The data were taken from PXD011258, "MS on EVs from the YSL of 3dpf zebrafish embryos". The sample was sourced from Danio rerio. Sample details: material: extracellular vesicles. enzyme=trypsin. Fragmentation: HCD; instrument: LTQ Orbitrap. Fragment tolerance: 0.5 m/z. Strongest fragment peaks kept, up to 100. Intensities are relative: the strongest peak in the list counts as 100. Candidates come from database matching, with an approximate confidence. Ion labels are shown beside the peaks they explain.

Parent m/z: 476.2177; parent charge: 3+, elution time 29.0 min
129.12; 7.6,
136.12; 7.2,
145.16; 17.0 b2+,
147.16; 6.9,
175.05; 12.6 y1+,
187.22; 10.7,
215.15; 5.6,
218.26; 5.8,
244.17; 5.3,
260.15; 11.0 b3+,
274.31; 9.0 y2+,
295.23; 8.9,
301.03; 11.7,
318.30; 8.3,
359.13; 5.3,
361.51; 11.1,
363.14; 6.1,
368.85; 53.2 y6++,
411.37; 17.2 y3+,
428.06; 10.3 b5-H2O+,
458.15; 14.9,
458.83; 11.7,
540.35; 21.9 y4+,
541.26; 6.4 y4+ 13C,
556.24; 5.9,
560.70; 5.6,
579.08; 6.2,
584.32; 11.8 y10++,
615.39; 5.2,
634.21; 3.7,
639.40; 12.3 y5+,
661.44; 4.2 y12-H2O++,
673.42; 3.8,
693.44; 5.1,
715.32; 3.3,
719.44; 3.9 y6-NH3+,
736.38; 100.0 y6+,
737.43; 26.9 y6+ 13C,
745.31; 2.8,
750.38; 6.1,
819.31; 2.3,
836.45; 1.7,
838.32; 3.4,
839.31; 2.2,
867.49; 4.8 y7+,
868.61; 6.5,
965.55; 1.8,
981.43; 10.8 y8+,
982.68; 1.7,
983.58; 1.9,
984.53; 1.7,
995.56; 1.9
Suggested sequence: SGDGENMPVEHVR (99%)
Modified residues: none
Elemental formula: C57H91N19O22S
Theoretical neutral mass: 1425.6307 Da
Precursor mass error: +0.4 ppm
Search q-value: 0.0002
Source protein: Cytoplasmic FMR1-interacting protein 1 homolog (cyfip1, Q90YM8)
Protein positions: 1228-1240
Taxon: Danio rerio
Order not fixed by the main ion series: S1-G2, G4-E5